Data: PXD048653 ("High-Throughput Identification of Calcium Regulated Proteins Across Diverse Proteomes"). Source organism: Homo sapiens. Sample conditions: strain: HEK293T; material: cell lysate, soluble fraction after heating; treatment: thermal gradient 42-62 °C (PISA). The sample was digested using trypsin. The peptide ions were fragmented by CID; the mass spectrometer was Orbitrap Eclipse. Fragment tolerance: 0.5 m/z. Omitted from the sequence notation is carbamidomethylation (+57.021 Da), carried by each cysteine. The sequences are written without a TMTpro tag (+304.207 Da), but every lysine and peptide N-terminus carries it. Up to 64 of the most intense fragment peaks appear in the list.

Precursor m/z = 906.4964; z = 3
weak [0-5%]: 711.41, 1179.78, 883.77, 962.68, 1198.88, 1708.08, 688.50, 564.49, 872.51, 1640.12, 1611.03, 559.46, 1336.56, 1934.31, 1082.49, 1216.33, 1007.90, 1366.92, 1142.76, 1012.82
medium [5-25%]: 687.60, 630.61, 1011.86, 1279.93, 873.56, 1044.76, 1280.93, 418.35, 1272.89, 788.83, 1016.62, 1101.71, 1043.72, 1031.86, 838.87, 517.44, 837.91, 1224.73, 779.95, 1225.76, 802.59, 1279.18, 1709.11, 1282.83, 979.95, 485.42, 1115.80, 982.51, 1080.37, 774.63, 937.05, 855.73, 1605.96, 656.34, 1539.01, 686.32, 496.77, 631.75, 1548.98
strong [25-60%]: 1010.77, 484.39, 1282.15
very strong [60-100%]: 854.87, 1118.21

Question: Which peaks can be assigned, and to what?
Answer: 418.35 is b1; 484.39 is y4; 485.42 is y4 isotope; 517.44 is b2; 630.61 is b3; 631.75 is b3 isotope; 656.34 is y6; 687.60 is b4; 688.50 is b4 isotope; 788.83 is b12 2+; 837.91 is b13 2+; 854.87 is y15 2+; 883.77 is y8; 1010.77 is b7; 1011.86 is b7 isotope; 1031.86 is b16 2+; 1043.72 is y9; 1044.76 is y19 2+; 1142.76 is y10; 1279.93 is y11; 1280.93 is y11 isotope; 1366.92 is y12; 1611.03 is y14; 1708.08 is y15

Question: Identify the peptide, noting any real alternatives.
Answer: LVLGPPEPPFSHVCQVGDPVLR (99%)

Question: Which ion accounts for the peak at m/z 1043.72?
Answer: m/z 1043.72 = y9; the last 9 residues (CQVGDPVLR), charge 1+.

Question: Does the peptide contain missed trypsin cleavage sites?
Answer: No missed sites.

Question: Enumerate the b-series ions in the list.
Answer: b1, b2, b3, b4, b7, b12, b13 and b16.